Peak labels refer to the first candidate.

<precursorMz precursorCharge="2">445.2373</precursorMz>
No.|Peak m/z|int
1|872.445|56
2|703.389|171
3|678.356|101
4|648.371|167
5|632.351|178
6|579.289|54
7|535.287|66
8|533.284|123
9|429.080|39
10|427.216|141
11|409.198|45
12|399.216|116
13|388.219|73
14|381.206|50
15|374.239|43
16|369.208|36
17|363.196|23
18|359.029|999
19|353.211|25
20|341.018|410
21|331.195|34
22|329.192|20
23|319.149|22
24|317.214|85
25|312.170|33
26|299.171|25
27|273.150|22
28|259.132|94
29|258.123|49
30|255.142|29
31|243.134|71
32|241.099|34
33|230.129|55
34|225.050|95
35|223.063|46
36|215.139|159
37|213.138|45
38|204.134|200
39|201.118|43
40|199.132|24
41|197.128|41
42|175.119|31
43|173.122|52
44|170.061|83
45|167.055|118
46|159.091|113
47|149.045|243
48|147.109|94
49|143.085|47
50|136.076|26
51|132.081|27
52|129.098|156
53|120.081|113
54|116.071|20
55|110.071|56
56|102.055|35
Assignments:
| m/z | ion |
|---|---|
| 175.119 | y1 |
| 329.192 | y3 |
| 533.284 | y5 |
| 632.351 | y6 |
| 703.389 | y7 |
| 258.123 | b2 |
| 255.142 | y2-NH3 |
| 312.170 | y3-NH3 |
| 230.129 | a2 |
| 120.081 | immonium F |
| 159.091 | immonium W |
Candidate peptides:
1. WAVGFGPR (near certain, 99%)
Modifications: none
Mass error: -0.6 ppm
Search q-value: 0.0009
Precursor neutral mass: 888.460 Da
Residues the ladder does not order: G4-F5, G6-P7

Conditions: Digest: trypsin.